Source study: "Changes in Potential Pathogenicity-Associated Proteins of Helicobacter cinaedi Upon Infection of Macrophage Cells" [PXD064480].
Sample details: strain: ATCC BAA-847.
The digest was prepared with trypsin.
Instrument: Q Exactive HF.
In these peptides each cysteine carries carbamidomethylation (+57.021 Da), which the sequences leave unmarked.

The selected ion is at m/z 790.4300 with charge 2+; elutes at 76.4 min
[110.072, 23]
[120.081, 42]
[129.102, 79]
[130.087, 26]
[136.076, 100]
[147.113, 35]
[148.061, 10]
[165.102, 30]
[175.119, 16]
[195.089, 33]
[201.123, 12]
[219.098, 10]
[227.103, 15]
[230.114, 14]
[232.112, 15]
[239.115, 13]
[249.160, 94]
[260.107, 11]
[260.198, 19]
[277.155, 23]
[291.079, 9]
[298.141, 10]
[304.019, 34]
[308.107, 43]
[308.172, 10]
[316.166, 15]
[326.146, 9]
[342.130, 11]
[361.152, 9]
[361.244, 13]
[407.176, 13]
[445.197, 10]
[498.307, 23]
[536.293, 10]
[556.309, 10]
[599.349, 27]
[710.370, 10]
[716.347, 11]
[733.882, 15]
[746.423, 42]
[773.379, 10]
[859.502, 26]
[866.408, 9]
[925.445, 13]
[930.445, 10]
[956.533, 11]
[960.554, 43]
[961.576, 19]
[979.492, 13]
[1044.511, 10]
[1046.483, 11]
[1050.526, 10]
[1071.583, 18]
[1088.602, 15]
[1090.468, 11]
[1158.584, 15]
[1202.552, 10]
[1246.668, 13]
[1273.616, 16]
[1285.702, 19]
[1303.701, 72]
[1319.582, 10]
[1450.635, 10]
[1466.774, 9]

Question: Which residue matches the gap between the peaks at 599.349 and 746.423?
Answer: The gap is 147.074, which matches phenylalanine (F), residue mass 147.068.

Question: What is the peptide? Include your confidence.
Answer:
1. IYGGTQTLFTHTLK - very high, 99%

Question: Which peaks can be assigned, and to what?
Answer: imm(H) at 110.072; imm(F) at 120.081; y1-H2O at 129.102; y1-NH3 at 130.087; imm(Y) at 136.076; y1 at 147.113; internal-TQ at 230.114; internal-TH at 239.115; a2 at 249.160; y2 at 260.198; b2 at 277.155; b3-H2O at 316.166; y3 at 361.244; y4 at 498.307; y9-NH3²⁺ at 536.293; y5 at 599.349; y13²⁺ at 733.882; y6 at 746.423; y7 at 859.502; y8 at 960.554; y9-NH3 at 1071.583; y9 at 1088.602; y11 at 1246.668; y12-H2O at 1285.702; y12 at 1303.701; y13 at 1466.774

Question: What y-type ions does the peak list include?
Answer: y1, y2, y3, y4, y5, y6, y7, y8, y9, y11, y12 and y13.